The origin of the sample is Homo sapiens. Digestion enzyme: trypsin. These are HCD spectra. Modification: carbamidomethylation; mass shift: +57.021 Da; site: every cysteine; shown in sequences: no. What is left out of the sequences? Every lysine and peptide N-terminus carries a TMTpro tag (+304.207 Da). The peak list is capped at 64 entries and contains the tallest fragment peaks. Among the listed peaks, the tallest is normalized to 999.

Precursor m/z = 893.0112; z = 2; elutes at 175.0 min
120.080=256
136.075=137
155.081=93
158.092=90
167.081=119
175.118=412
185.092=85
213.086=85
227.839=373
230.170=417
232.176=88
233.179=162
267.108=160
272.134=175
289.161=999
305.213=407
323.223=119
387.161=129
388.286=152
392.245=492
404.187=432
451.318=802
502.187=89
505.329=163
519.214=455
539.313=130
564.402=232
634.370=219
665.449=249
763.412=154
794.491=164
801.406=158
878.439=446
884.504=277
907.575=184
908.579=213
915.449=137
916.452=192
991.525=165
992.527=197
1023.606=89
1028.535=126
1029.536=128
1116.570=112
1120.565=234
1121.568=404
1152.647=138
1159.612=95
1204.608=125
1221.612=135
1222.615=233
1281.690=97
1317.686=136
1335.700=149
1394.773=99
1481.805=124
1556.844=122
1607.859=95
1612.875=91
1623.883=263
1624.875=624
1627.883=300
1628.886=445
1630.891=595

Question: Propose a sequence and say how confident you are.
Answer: SLEEDLETLK
How sure: 99%

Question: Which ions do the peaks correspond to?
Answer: cleaved tag at 305.213, b1+ at 392.245, y1+ at 451.318, b2+ at 505.329, y2+ at 564.402, b3+ at 634.370, y3+ at 665.449, b4+ at 763.412, y4+ at 794.491, b5+ at 878.439, y5+ at 907.575, y5+ isotope at 908.579, b6+ at 991.525, b6+ isotope at 992.527, b7+ at 1120.565, b8+ at 1221.612